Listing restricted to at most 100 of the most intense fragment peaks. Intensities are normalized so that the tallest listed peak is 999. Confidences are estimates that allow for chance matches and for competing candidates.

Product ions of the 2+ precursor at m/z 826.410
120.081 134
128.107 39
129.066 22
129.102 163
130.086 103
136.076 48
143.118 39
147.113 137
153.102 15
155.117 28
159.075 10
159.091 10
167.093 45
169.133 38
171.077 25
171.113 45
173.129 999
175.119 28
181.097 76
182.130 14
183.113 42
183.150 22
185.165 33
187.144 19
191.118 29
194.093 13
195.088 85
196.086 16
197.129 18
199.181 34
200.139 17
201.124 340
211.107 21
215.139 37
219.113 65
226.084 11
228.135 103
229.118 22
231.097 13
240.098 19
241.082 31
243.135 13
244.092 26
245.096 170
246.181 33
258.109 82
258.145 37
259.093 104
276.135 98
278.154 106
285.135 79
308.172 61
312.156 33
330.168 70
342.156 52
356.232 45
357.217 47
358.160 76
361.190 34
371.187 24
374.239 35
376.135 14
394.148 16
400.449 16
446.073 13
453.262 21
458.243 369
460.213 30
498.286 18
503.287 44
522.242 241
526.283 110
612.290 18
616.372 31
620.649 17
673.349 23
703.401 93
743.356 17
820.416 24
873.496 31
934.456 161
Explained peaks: 147.11 y1, 278.15 y2, 522.24 y4, 219.11 b2, 276.14 b3, 526.28 b5, 673.35 b6, 820.42 b7, 934.46 b8, 129.10 y1-H2O, 130.09 y1-NH3, 361.19 y3-CH4SO, 458.24 y4-CH4SO, 191.12 a2, 498.29 a5, 308.17 int GLH, 376.14 int PM(+15.99)M, 120.08 F immonium
Possible sequences:
1. FAGLHFFNPVPM(+15.99)MK - 95%
Modifications: oxidation on M12
Chemical formula: C79H114N18O17S2
Intensity explained: 34%
Bonds covered: 9 of 13
Protein's organism: Mus musculus

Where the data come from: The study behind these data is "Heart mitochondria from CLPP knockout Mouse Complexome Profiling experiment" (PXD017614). Species of origin: Mus musculus. Conditions of this sample: material: heart mitochondria; extract: digitonin, BN-PAGE gel slices. Protease used: trypsin. Acquisition was done on Q Exactive. Processing: isotope clusters collapsed and converted to charge 1; other peaks left as measured.